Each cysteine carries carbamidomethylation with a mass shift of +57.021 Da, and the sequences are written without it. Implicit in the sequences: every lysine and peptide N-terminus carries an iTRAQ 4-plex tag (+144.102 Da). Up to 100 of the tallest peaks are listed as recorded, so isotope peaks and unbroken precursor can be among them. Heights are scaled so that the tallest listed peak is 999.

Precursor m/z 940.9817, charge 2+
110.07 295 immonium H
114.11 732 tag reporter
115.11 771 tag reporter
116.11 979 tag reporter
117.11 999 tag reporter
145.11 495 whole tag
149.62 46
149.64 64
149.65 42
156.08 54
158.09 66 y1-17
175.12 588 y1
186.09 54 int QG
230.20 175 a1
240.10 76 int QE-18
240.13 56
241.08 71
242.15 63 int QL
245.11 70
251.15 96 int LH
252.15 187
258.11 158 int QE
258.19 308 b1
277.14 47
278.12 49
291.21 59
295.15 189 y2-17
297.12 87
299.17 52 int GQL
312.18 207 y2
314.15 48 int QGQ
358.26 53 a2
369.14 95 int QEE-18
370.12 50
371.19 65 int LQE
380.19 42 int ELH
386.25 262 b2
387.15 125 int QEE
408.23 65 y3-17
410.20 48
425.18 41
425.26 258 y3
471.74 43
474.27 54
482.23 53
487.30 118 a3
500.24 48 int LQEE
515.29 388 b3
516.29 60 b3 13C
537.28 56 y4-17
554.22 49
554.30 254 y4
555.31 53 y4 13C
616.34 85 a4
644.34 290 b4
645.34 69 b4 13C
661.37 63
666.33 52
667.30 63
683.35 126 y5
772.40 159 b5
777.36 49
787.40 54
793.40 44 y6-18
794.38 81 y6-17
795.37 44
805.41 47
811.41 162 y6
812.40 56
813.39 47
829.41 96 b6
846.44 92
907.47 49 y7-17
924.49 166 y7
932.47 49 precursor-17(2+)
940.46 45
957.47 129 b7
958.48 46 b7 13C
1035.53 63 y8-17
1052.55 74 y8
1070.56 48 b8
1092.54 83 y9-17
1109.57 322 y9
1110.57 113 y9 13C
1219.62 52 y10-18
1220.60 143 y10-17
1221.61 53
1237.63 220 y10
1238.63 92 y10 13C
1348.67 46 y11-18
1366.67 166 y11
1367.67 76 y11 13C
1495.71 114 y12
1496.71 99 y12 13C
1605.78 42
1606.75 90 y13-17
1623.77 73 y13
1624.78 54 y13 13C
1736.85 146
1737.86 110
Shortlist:
1. LQEEQGQLQEELHR	99%
Modifications: only the fixed ones
Chemical formula: C76[13C]3H129N24[15N]O28
Mass error: -1.1 ppm
Intensity explained: 85%
Protein: Coiled-coil domain-containing protein 136 (Ccdc136, Q3TVA9)
Species: Mus musculus
Precursor neutral mass: 1879.949 Da
Residues whose order the peaks leave open: none

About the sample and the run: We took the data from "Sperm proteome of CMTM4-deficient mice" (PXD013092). Species: Mus musculus. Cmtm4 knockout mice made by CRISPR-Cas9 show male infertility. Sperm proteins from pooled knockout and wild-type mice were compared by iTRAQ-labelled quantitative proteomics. Proteins were subjected to digestion with trypsin. The instrument in this experiment was Q Exactive.